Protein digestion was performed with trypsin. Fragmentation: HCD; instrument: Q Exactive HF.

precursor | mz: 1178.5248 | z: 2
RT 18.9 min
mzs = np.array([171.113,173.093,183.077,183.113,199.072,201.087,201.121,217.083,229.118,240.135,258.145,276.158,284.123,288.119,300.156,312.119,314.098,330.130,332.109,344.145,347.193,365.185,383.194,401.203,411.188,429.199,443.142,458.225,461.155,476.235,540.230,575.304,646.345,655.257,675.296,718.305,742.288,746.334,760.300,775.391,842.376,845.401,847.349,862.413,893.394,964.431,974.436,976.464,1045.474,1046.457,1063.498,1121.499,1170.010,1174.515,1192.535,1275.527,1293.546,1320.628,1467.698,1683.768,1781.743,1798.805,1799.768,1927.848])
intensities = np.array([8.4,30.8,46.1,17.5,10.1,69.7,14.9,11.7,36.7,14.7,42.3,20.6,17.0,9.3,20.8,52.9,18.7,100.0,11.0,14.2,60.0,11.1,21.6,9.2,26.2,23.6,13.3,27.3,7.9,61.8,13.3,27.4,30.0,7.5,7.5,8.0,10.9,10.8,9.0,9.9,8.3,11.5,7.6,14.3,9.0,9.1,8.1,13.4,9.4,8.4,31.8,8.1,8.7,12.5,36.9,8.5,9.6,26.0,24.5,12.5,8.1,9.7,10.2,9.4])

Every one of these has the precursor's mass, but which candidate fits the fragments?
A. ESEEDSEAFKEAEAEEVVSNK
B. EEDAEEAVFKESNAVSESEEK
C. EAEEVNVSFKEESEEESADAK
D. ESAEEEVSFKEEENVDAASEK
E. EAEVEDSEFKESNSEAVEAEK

E. Ion types: b and y; matched: 1 for A, 1 for B, 3 for C, 3 for D and 22 for E.

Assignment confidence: 0.99
Annotation: 171.11 -> internal-AV, 173.09 -> a2, 183.08 -> b2-H2O, 199.07 -> internal-SE-H2O, 201.09 -> b2, 217.08 -> internal-SE, 229.12 -> internal-EV, 258.15 -> y2-H2O, 276.16 -> y2, 288.12 -> internal-SEA, 300.16 -> internal-AEV, 312.12 -> b3-H2O, 314.10 -> internal-EDS-H2O, 330.13 -> b3, 332.11 -> internal-EDS, 344.15 -> internal-VED, 347.19 -> y3, 401.20 -> a4, 411.19 -> b4-H2O, 429.20 -> b4, 458.23 -> y4-H2O, 461.16 -> internal-EDSE, 476.24 -> y4, 540.23 -> b5-H2O, 575.30 -> y5, 646.35 -> y6, 655.26 -> b6-H2O, 742.29 -> b7-H2O, 760.30 -> b7, 775.39 -> y7, 845.40 -> y8-NH3, 847.35 -> b15-NH3++, 862.41 -> y8, 964.43 -> y17++, 976.46 -> y9, 1045.47 -> y10-H2O, 1046.46 -> y10-NH3, 1063.50 -> y10, 1170.01 -> p-NH3++, 1174.52 -> y11-H2O, 1192.54 -> y11, 1275.53 -> b11-H2O, 1293.55 -> b11, 1320.63 -> y12, 1467.70 -> y13, 1683.77 -> y15, 1781.74 -> b16, 1798.81 -> y16, 1927.85 -> y17